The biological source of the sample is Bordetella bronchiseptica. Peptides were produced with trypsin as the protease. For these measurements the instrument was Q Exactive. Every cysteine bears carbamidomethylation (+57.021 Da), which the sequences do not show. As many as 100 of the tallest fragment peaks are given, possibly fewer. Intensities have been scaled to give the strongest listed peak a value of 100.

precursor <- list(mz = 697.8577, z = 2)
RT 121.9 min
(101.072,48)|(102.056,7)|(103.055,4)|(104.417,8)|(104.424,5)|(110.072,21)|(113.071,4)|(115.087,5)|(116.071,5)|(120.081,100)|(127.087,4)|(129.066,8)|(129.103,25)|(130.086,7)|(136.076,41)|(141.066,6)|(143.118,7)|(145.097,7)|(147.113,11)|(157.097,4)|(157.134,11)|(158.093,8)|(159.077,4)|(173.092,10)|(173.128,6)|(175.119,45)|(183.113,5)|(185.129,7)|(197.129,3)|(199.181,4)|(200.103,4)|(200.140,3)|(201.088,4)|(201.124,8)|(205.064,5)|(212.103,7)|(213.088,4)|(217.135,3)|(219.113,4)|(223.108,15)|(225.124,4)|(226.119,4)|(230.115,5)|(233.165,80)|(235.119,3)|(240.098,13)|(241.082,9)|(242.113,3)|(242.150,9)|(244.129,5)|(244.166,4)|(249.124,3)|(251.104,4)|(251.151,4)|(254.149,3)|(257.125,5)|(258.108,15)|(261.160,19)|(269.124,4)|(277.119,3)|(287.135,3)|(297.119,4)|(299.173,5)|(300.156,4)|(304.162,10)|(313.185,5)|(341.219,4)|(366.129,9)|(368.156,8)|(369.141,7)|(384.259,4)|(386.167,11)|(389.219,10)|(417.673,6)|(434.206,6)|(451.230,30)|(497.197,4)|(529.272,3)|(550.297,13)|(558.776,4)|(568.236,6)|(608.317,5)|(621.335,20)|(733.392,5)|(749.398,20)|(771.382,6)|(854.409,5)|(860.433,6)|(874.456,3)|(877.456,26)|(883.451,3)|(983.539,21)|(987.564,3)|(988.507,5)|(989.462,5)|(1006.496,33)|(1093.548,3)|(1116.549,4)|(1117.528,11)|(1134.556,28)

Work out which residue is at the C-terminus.
R (arginine).

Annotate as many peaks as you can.
y1 +R at 175.119, y2 +E at 304.162, y3 +F at 451.230, y4 +V at 550.297, y5 +A at 621.335, y6 +Q at 749.398, y7 +Q at 877.456, y8 +E at 1006.496, y9 +Q at 1134.556, b2 +FI at 261.160, b3 +Q at 389.219, y1-NH3 at 158.093, y2-NH3 at 287.135, y3-NH3 at 434.206, y7-NH3 at 860.433, y8-NH3 at 989.462, y9-H2O at 1116.549, y9-NH3 at 1117.528, y9-H2O++ at 558.776, a2 at 233.165, internal QA at 200.103, internal QE-CO at 230.115, internal QE-H2O at 240.098, internal IQ at 242.150, internal FE-CO at 249.124, internal QQ at 257.125, internal QE at 258.108, internal FE at 277.119, internal QAV at 299.173, internal QEQ-H2O at 368.156, internal QEQ at 386.167, imm Q at 101.072, imm E at 102.056, imm F at 120.081

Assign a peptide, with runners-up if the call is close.
FIQEQQAVFER, probability 0.99

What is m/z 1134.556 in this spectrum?
Identity of m/z 1134.556: y9 - the last 9 residues (QEQQAVFER), charge 1+.

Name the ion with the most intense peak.
What appears at m/z 120.081 is imm F, namely the immonium ion of phenylalanine.

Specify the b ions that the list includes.
b2 and b3.

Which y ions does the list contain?
y1, y2, y3, y4, y5, y6, y7, y8 and y9.